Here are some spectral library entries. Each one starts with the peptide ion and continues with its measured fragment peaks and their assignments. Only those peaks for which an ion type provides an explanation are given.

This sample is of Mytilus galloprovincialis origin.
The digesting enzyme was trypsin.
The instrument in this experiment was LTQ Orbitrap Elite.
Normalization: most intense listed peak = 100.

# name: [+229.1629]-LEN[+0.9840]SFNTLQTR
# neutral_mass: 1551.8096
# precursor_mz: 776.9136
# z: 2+
{120.081, 28}(Imm-F) {158.093, 17}(y1-NH3+) {175.119, 51}(y1+)
{230.170, 100}(tag ion) {315.259, 22}(a1+) {343.254, 13}(b1+)
{444.304, 13}(a2+) {472.299, 16}(b2+) {587.324, 26}(b3+)
{674.356, 32}(b4+) {732.405, 9}(y6+) {821.424, 22}(b5+)
{935.466, 27}(b6+) {966.497, 45}(y8+) {1036.509, 24}(b7+)
How sure: almost certain

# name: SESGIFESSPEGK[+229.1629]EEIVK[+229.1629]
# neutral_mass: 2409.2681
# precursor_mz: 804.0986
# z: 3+
{102.055, 16}(Imm-E) {120.081, 76}(Imm-F) {189.087, 86}(a2+)
{199.072, 18}(b2-H2O+) {217.082, 89}(b2+) {230.170, 100}(tag ion)
{256.093, 11}(internal-ESG-H2O) {274.104, 12}(internal-ESG) {286.103, 43}(b3-H2O+)
{304.115, 16}(b3+) {343.125, 74}(b4-H2O+) {346.140, 13}(internal-FES-H2O)
{361.136, 29}(b4+) {364.151, 10}(internal-FES) {376.276, 54}(y1+)
{475.344, 38}(y2+) {588.431, 16}(y3+) {630.901, 12}(y7++)
{717.472, 16}(y4+) {846.513, 29}(y5+) {899.470, 17}(internal-PEGK[+229.1629]EE)
{1486.886, 10}(y9+)
How sure: almost certain

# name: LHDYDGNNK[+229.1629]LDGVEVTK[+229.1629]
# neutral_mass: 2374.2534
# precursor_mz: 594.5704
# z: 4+
{102.054, 6}(Imm-E) {110.071, 34}(Imm-H) {136.076, 6}(Imm-Y)
{223.155, 26}(a2+) {230.170, 81}(tag ion) {251.150, 46}(b2+)
{286.139, 7}(internal-LDG) {366.177, 23}(b3+) {376.276, 50}(y1+)
{477.323, 100}(y2+) {529.241, 9}(b4+) {576.393, 41}(y3+)
{705.432, 29}(y4+) {815.327, 14}(b7+)
How sure: almost certain

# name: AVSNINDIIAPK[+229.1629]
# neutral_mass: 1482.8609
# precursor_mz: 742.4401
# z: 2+
{143.118, 26}(a2+) {171.113, 20}(b2+) {230.170, 26}(tag ion)
{240.134, 8}(b3-H2O+) {258.145, 6}(b3+) {315.167, 9}(internal-SNI)
{343.161, 20}(internal-IND) {354.177, 6}(b4-H2O+) {372.188, 6}(b4+)
{376.276, 27}(y1+) {457.204, 2}(internal-NIND) {457.277, 2}(a5+)
{473.329, 100}(y2+) {485.272, 4}(b5+) {544.366, 40}(y3+)
{657.450, 19}(y4+) {770.534, 4}(y5+) {885.560, 4}(y6+)
{999.604, 4}(y7+)
How sure: almost certain

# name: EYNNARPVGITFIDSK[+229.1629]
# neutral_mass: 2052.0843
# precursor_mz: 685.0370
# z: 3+
{120.081, 100}(Imm-F) {136.076, 41}(Imm-Y) {230.170, 75}(tag ion)
{254.151, 12}(internal-PVG) {265.118, 28}(a2+) {376.276, 46}(y1+)
{463.307, 63}(y2+) {578.335, 79}(y3+) {691.419, 27}(y4+)
{748.336, 11}(b6+) {838.493, 14}(y5+) {845.395, 11}(b7+)
{983.464, 17}(b9-H2O+) {1001.479, 22}(b9+) {1197.596, 30}(b11-H2O+)
How sure: almost certain